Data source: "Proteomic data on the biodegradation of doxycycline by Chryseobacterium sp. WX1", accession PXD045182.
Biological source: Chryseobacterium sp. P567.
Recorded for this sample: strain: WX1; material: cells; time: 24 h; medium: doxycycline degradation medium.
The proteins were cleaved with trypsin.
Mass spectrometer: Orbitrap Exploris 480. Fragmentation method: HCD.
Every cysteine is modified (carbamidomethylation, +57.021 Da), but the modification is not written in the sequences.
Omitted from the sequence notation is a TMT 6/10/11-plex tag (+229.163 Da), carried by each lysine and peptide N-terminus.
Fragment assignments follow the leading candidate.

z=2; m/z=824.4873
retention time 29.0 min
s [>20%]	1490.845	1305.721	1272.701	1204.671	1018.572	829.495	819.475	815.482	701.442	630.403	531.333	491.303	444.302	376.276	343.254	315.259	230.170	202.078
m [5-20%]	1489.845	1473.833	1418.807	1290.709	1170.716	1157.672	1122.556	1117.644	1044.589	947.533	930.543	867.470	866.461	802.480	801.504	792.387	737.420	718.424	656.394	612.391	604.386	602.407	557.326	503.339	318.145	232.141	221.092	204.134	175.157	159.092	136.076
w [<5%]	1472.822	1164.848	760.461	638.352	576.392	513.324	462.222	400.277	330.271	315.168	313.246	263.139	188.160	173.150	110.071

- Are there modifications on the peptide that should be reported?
  No modifications to list.

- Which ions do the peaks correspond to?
  376.276 y_1, 491.303 y_2, 604.386 y_3, 718.424 y_4, 819.475 y_5, 947.533 y_6, 1018.572 y_7, 1117.644 y_8, 1204.671 y_9, 1305.721 y_10, 343.254 b_1, 444.302 b_2, 531.333 b_3, 630.403 b_4, 701.442 b_5, 829.495 b_6, 930.543 b_7, 1044.589 b_8, 1157.672 b_9, 1272.701 b_10, 513.324 b_3-H2O, 612.391 b_4-H2O, 315.259 a_1, 503.339 a_3, 602.407 a_4, 801.504 a_6, 815.482 precursor-H2O(2+), 230.170 whole tag

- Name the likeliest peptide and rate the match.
  LTSVAQTNLDK
Confidence: 0.99

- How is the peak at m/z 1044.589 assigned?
  Peak m/z 1044.589 -> b_8: the first 8 residues (LTSVAQTN), charge 1+.

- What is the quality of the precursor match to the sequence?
  Since the calculated m/z is 824.4877, the error works out to -0.5 ppm.

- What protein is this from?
  OmpA family protein (EU348_16820, A0A411DQU0, Chryseobacterium indologenes), residues 122 to 132.

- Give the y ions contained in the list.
  y1, y2, y3, y4, y5, y6, y7, y8, y9 and y10.